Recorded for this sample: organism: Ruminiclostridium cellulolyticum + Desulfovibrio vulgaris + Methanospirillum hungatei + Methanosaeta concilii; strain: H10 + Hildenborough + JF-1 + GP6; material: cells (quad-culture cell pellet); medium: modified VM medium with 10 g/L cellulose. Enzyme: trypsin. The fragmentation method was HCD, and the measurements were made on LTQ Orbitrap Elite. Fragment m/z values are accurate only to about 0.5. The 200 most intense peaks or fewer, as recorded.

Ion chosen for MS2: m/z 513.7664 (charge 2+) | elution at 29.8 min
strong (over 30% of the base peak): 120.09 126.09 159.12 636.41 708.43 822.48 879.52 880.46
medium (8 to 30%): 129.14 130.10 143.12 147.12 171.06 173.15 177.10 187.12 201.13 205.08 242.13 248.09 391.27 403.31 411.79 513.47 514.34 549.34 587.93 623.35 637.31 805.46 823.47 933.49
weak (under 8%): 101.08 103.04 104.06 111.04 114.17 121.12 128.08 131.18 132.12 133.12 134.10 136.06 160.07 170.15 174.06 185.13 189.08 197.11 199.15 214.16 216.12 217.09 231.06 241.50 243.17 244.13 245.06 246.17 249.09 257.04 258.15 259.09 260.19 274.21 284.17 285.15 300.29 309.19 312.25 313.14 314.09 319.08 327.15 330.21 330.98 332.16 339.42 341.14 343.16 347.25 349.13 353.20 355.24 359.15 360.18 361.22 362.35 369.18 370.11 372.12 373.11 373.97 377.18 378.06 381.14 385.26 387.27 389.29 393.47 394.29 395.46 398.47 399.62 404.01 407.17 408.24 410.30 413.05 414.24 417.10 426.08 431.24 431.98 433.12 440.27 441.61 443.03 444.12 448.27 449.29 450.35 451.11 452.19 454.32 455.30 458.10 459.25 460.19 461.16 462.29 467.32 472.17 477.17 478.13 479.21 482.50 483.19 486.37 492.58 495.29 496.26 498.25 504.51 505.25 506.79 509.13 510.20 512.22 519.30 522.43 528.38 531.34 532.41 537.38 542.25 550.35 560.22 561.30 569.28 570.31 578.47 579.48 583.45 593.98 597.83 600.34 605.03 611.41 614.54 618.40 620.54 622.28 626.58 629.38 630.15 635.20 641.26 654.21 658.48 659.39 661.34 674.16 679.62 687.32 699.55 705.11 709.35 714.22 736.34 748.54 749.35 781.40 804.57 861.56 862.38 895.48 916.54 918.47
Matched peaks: 147.12 = y1 +K, 260.19 = y2 +I, 448.27 = y4 +ST, 549.34 = y5 +T, 636.41 = y6 +S, 822.48 = y7 +W, 411.79 = y7++, 879.52 = y8 +G, 205.08 = b2 +FG, 391.27 = b3 +W, 129.14 = y1-H2O, 130.10 = y1-NH3, 242.13 = y2-H2O, 805.46 = y7-NH3, 187.12 = b2-H2O, 177.10 = a2, 159.12 = W immonium, 550.35 = y5 13C, 637.31 = y6 13C, 823.47 = y7 13C
Interpretation: FGWSTSTIK [near certain]
Formula: C48H71N11O14; Calculated mass: 1025.5182 Da; Bond coverage: 7 of 8; Observed mass: 1025.518 Da; Stretches of unproven order: S6-T7